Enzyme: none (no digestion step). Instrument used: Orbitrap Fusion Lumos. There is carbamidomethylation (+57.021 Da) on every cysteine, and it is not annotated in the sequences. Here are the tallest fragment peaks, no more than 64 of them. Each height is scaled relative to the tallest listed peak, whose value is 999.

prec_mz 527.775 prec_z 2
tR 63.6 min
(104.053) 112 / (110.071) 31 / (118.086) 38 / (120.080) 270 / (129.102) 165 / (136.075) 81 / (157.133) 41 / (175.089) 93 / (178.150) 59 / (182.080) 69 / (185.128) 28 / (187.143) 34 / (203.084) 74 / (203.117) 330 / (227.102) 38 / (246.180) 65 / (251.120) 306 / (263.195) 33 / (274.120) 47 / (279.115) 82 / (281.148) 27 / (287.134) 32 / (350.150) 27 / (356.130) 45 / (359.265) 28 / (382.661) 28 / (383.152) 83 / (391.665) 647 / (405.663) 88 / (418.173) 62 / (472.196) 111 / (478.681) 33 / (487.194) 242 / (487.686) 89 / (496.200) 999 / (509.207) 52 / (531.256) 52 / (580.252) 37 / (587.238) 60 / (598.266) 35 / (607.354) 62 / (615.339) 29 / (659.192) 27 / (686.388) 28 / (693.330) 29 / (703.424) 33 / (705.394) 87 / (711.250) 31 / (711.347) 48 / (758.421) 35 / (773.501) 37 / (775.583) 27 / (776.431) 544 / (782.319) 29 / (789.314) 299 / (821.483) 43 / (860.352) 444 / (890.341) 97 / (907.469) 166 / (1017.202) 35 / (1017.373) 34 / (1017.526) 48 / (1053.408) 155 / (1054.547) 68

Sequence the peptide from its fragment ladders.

From precursor m/z 527.775 and charge 2+, the neutral mass comes to 1053.535 Da.

Stepping through the y ions from the C-terminus, beginning from water plus a proton (19.018):
y1 118.086: +99.068 = V
y2 246.180: +128.094 = K
y3 359.265: +113.085 = L/I
y? 705.394: +346.129 = perhaps C(+57.02) + W (order unknown)
y? 776.431: +71.037 = A
y? 907.469: +131.038 = M
From the last y ion to the whole peptide (MH+): 147.07 = F

b ladder from the N-terminus, baseline proton = 1.007:
b2 279.115: +278.108 = perhaps D + Y, or F + M (order unknown)
b3 350.150: +71.035 = A

Reading, N- to C-terminus: FMA<gap 346.129>LKV (unresolved stretches are given as masses). I and L are not distinguished.

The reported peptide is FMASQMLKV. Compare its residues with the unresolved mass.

SQM weighs 346.131, for the gap of 346.129.
Total: 1053.535 Da calculated, 1053.535 Da from the precursor.

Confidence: 99%
Identified fragments:
104.05 → imm. M
118.09 → y1
120.08 → imm. F
246.18 → y2
251.12 → a2
279.12 → b2
287.13 → internal-ASQ
350.15 → b3
359.27 → y3
418.17 → internal-MASQ
705.39 → y6
758.42 → y7-18
776.43 → y7
907.47 → y8